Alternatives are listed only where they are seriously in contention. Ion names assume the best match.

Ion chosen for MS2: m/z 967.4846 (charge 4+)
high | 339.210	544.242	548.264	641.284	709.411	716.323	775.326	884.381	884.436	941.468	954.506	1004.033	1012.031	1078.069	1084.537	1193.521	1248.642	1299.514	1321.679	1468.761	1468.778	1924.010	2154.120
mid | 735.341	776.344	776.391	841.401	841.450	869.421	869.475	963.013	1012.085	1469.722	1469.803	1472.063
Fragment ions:
| m/z | ion |
|---|---|
| 709.411 | b6+ |
| 869.421 | b7+ |
| 954.506 | y8+ |
| 1012.031 | y18++ |
| 1468.761 | y13+ |
| 1924.010 | y17+ |
| 2154.120 | y19+ |
Call: LAPQIWC(cam)AGAGTAADTEMVTQLIASNLELHSLSQNR
Conf.: toss-up, 60%
Not ruled out: none of these (toss-up, 40%)
Measured neutral mass: 3865.909 Da

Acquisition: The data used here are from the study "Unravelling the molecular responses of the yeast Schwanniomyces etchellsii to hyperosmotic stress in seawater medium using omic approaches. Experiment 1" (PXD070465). Sample details: organism: Schwanniomyces etchellsii; strain: CECT 11406; material: yeast cells. Proteolysis was carried out with trypsin. Instrument: TripleTOF 6600+.